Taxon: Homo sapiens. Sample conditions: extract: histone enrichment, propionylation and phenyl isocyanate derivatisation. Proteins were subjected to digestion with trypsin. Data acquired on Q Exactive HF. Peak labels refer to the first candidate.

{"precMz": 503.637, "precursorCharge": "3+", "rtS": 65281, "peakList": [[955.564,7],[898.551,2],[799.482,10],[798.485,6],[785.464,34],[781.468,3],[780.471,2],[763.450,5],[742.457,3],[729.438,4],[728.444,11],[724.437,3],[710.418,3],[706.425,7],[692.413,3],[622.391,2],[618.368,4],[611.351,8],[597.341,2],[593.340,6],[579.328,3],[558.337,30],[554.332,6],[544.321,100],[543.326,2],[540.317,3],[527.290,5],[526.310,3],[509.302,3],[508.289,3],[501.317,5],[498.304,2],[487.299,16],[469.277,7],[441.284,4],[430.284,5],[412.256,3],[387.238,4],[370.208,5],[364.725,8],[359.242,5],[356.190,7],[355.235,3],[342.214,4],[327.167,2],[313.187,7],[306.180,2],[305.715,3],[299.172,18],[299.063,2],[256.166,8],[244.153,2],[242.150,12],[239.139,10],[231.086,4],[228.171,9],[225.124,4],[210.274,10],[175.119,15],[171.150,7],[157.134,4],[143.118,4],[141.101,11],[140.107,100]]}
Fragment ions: 141.10 b3-18^2; 175.12 y1; 256.17 int(LAA); 306.18 b7^2; 327.17 int(PASA); 355.24 int(AVK[Propionyl]); 364.73 y6^2; 370.21 int(LAAN); 527.29 y5-17; 544.32 y5; 593.34 b7-18; 597.34 y12-17^2; 611.35 b7; 728.44 y6; 763.45 b9-18; 898.55 y8
Potential peptides:
  GKLGPASAVK[Propionyl]LAANR (confidence 0.30)
  GKLGPASVAK[Propionyl]LAANR (confidence 0.10)
  another sequence or form (confidence 0.60)